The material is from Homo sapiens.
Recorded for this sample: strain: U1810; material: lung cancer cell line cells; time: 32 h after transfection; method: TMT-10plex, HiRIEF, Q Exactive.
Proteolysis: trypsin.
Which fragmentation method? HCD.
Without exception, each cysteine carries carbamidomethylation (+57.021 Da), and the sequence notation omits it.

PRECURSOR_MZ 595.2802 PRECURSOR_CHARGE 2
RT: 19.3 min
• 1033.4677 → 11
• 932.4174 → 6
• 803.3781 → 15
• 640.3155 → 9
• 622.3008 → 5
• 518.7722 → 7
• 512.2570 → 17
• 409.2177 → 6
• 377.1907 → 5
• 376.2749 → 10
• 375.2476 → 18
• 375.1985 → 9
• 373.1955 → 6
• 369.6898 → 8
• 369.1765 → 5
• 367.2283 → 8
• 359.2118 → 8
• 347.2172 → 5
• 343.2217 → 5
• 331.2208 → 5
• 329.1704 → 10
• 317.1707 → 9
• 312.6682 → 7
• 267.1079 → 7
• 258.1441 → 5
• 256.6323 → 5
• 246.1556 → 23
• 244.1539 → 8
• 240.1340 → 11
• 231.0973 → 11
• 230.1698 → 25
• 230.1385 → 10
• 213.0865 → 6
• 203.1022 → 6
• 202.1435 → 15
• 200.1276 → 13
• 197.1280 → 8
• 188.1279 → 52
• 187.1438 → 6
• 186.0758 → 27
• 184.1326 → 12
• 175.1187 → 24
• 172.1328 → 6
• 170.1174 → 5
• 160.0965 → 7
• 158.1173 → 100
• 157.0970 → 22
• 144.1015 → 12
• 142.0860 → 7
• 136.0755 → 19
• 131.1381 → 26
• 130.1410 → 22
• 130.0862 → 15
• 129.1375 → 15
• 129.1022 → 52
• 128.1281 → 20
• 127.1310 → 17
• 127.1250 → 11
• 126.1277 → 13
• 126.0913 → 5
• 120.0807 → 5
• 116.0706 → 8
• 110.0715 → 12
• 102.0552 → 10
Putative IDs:
1. [Carbamyl]-ITEYQHEAR (99%)
Mods: carbamylation on the N-terminus | Formula: C50H76N16O18 | Theoretical neutral mass: 1188.5524 Da | Error: -5.5 ppm | Intensity explained: 30% | Cleavages seen: 8 of 8 | Protein match: Integrator complex subunit 13 (INTS13, Q9NVM9) | Order not fixed by the main ion series: none
Assigned peaks:
129.1022  a1
175.1187  y1
246.1556  y2
157.0970  b1
136.0755  imm(Y)
512.2570  y4
803.3781  y6
110.0715  imm(H)
240.1340  b2-H2O
1033.4677  y8
102.0552  imm(E)
375.1985  y3
640.3155  y5
932.4174  y7
369.1765  b3-H2O
622.3008  y5-H2O
258.1441  b2
256.6323  y4 2+